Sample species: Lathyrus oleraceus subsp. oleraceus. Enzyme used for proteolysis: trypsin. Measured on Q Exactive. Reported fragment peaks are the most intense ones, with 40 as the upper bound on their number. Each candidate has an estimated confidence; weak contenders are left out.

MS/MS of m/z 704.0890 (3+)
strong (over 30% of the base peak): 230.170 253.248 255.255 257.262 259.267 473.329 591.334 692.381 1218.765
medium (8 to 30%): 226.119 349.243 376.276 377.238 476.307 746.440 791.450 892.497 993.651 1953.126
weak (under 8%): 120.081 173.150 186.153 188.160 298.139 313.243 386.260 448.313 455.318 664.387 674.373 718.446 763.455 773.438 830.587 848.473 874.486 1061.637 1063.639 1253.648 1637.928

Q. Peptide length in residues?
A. 12 residues.

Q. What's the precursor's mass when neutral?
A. 2109.245 Da; that is (m/z − 1.00728) times 3.

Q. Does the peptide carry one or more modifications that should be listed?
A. The answer is yes: a TMT 6/10/11-plex tag on the N-terminus, a TMT 6/10/11-plex tag on K10 and a TMT 6/10/11-plex tag on K12.

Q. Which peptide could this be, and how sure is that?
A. [TMT6plex]-FVDTVTPQYK[TMT6plex]PK[TMT6plex]
Reliability: firm, 99%
Other possibilities: none in contention

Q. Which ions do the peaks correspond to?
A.
376.276,y1+
473.329,y2+
830.587,y3+
993.651,y4+
1218.765,y6+
377.238,b1+
476.307,b2+
591.334,b3+
692.381,b4+
791.450,b5+
892.497,b6+
1637.928,b10+
455.318,y2-H2O+
674.373,b4-H2O+
773.438,b5-H2O+
874.486,b6-H2O+
349.243,a1+
448.313,a2+
664.387,a4+
763.455,a5+
746.440,internal PQYK[TMT6plex]
120.081,imm(F)
230.170,cleaved tag

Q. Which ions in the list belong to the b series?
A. b1, b2, b3, b4, b5, b6 and b10.

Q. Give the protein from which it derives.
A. ATP synthase subunit d, mitochondrial (KIW84_065019, A0A9D4WBT4, Pisum sativum), residues 110 to 121.

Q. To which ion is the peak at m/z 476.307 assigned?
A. It is b2+ at m/z 476.307: the first 2 residues (FV), charge 1+.

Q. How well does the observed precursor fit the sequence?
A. The calculated value is m/z 704.0887, and the resulting error is +0.4 ppm.